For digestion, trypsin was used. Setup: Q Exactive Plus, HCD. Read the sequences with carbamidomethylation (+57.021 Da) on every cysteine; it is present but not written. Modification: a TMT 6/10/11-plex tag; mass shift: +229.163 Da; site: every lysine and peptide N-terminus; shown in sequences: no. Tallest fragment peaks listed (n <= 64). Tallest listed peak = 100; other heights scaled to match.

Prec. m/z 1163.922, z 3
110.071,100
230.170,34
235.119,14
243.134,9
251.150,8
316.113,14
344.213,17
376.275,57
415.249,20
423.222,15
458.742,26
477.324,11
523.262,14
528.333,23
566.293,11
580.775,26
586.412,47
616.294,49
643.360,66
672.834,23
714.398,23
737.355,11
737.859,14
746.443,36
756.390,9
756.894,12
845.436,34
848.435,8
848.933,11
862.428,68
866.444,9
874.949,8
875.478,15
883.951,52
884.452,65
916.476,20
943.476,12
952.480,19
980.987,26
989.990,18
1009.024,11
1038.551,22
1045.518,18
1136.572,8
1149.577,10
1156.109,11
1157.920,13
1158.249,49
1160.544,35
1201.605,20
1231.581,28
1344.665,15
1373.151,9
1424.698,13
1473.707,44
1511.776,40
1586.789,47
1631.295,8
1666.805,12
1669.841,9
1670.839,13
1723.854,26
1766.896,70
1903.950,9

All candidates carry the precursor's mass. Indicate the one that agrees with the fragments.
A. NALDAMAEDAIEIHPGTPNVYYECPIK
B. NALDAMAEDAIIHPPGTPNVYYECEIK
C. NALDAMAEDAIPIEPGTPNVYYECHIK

Pick A, NALDAMAEDAIEIHPGTPNVYYECPIK. Matched b and y ion counts: 30 for A, 12 for B and 12 for C.

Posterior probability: 99%
Peak annotations:
110.07: imm(H)
230.17: tag ion
235.12: internal-HP
243.13: internal-IE
251.15: internal-IH
316.11: internal-AED
344.21: b1
376.28: y1
415.25: b2
528.33: b3
566.29: internal-PGTPNV
586.41: y3
643.36: b4
714.40: b5
746.44: y4
756.39: y10++
756.89: y10++ 13C
845.44: b6
862.43: b14++
874.95: y13-H2O++
875.48: y5
883.95: y13++
884.45: y13++ 13C
916.48: b7
943.48: y14-H2O++
952.48: y14++
980.99: b17-H2O++
989.99: b17++
1009.02: y15++
1038.55: y6
1045.52: b8
1157.92: prec-H2O+++
1158.25: prec-NH3+++
1160.54: b9
1201.61: y7
1231.58: b10
1344.67: b11
1473.71: b12
1511.78: y10
1586.79: b13
1669.84: y12
1670.84: y12 13C
1723.85: b14
1766.90: y13
1903.95: y14